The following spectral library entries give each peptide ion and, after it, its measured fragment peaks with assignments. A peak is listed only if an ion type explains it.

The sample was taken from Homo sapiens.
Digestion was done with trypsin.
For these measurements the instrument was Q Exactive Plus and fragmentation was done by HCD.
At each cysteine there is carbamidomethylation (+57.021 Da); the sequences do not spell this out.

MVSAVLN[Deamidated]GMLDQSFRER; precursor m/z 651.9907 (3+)
911.9598=0.077(y16++)  822.4253=0.082(y6)  818.9063=0.075(y14++)
783.3956=0.149(y13++)  733.8566=0.264(y12++)  677.3159=0.242(y11++)
619.8015=0.563(y10++)  411.7138=0.082(y6++)  371.1738=0.069(b4-H2O)
318.1474=0.067(b3)  300.1367=0.082(b3-H2O)  258.1445=0.192(internal VSA)
231.1159=0.255(b2)  203.1212=1.000(a2)  187.1073=0.080(internal VS)
175.1191=0.193(y1)  159.1128=0.108(internal VS-CO)  159.0758=0.077(internal SA)
Probability: 99%

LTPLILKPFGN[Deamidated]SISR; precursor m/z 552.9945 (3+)
1119.6169=0.049(y10)  1006.5294=0.075(y9)  878.4348=1.000(y8)
781.3821=0.031(y7)  673.3923=0.063(y12++)  634.3190=0.125(y6)
616.8541=0.091(y11++)  577.2952=0.062(y5)  565.4053=0.053(internal PLILK)
481.6177=0.052(y13+++)  462.2664=0.290(y4)  439.7226=0.079(y8++)
437.3134=0.107(internal PLIL)  324.2274=0.424(internal PLI)  215.1389=0.270(b2)
187.1439=0.456(a2)  175.1187=0.090(y1)  120.0809=0.243(imm. F)
Probability: 99%